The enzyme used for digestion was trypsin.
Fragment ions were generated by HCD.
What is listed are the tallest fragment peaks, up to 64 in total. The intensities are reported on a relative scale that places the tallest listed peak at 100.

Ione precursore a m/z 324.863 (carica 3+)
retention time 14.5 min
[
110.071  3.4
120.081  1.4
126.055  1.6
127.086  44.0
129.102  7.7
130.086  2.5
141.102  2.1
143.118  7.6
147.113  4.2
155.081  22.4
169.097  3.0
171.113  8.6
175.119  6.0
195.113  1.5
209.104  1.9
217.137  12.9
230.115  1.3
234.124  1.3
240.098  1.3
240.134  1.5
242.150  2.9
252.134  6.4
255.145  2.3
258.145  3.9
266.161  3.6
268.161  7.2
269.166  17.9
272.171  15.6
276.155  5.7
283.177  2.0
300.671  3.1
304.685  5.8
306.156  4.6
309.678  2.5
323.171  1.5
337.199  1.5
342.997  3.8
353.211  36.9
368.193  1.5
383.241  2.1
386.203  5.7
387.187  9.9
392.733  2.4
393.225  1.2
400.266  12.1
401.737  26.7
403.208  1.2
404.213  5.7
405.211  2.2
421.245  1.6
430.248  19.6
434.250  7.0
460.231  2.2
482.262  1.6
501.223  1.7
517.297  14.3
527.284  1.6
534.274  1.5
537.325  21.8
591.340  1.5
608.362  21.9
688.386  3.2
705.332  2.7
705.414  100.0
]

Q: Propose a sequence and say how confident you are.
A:
* LGPPAHKPR [almost certain, 99%]

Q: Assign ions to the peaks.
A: 705.41: y6; 127.09: internal GP-CO; 353.21: y6 2+; 401.74: y7 2+; 155.08: internal GP; 608.36: y5; 537.33: y4; 430.25: y8 2+; 269.17: y4 2+; 272.17: y2; 400.27: y3; 171.11: b2; 143.12: a2; 268.16: y7 3+; 434.25: internal PAHK; 252.13: internal GPP; 175.12: y1; 304.69: y5 2+; 306.16: internal PAH; 266.16: internal HK; 110.07: H immonium; 688.39: y6-NH3; 169.10: internal PA; 255.15: y2-NH3; 383.24: y3-NH3; 141.10: internal PA-CO; 209.10: internal AH; 337.20: internal AHK; 591.34: y5-NH3; 323.17: internal GPPA; 195.11: internal PP; 403.21: internal PPAH; 393.23: y7-NH3 2+